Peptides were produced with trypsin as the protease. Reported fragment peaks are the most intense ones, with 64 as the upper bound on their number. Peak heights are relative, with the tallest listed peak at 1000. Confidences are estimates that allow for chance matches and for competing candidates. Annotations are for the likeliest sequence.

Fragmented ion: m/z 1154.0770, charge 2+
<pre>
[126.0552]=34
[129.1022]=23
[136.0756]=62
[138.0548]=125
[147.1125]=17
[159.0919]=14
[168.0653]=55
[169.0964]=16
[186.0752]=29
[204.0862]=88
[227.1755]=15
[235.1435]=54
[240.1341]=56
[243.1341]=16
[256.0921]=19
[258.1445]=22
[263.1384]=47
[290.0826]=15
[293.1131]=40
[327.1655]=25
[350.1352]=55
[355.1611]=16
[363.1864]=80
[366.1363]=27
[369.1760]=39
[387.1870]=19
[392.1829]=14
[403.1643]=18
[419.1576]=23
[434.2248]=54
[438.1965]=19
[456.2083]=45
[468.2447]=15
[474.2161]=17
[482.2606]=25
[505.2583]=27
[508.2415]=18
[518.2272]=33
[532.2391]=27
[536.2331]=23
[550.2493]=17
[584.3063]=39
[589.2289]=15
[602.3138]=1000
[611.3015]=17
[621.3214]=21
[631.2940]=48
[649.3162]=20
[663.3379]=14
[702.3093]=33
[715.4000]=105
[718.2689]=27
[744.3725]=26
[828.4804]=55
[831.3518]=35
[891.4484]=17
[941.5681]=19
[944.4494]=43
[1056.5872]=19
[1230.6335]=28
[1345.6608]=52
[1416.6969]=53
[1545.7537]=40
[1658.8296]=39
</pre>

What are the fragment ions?
129.1022: y1-H2O, 136.0756: imm Y, 147.1125: y1, 169.0964: int. PA, 227.1755: int. IL, 235.1435: a2, 240.1341: int. PAA, 243.1341: int. LE, 258.1445: y2-H2O, 263.1384: b2, 293.1131: int. YE, 327.1655: int. PAAS, 350.1352: int. YEG, 363.1864: y3, 387.1870: int. EGSI, 392.1829: b3, 403.1643: int. C[+71.0371]DI, 434.2248: y4, 456.2083: int. PAASE, 505.2583: y5, 508.2415: a5, 518.2272: b5-H2O, 536.2331: b5, 584.3063: y6-H2O, 602.3138: y6, 621.3214: a6, 649.3162: b6, 715.4000: y7, 828.4804: y8, 891.4484: b8, 941.5681: y9, 1056.5872: y10, 1230.6335: y11, 1345.6608: y12, 1416.6969: y13, 1545.7537: y14, 1658.8296: y15

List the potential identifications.
VYEGSILEADC[+71.0371]DILIPAASEK
Confidence: 0.90

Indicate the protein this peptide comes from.
Glutamate dehydrogenase 1, mitochondrial (Glud1, P26443), residues 366 to 386.